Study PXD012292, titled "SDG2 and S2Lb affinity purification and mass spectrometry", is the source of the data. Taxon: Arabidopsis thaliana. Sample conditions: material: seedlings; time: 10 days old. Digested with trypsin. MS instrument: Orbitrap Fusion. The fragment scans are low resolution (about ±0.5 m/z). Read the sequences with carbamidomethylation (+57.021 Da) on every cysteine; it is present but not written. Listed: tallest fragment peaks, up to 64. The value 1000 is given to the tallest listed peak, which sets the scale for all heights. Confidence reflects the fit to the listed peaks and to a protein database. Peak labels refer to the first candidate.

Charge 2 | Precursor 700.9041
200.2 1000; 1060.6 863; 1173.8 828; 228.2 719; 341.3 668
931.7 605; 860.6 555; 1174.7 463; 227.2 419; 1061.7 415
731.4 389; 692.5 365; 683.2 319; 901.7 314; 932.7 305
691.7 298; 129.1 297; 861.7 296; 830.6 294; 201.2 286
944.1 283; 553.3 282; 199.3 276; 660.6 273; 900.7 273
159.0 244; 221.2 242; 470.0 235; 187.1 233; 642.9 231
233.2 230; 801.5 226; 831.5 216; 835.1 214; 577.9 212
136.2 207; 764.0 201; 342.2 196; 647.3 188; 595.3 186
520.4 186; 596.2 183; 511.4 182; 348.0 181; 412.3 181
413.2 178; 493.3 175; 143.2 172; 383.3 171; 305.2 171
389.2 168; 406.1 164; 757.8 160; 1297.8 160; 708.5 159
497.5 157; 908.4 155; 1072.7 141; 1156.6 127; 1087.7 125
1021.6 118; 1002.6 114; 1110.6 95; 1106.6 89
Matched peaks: 200.2 a2; 1060.6 y10; 1173.8 y11; 228.2 b2; 341.3 b3; 931.7 y9; 1174.7 y11 isotope; 1061.7 y10 isotope; 731.4 y7; 932.7 y9 isotope; 830.6 y8; 553.3 b5-H2O; 660.6 y6; 305.2 y3
Suggested sequence: NLLETVAELIASK
ID confidence: secure, 99%
Next best: none in contention
Elemental formula: C62H109N15O21; Calculated monoisotopic mass: 1399.7922 Da; Precursor error: +1.0 ppm; Backbone bonds with an ion: 7 of 12; Observed mass: 1399.794 Da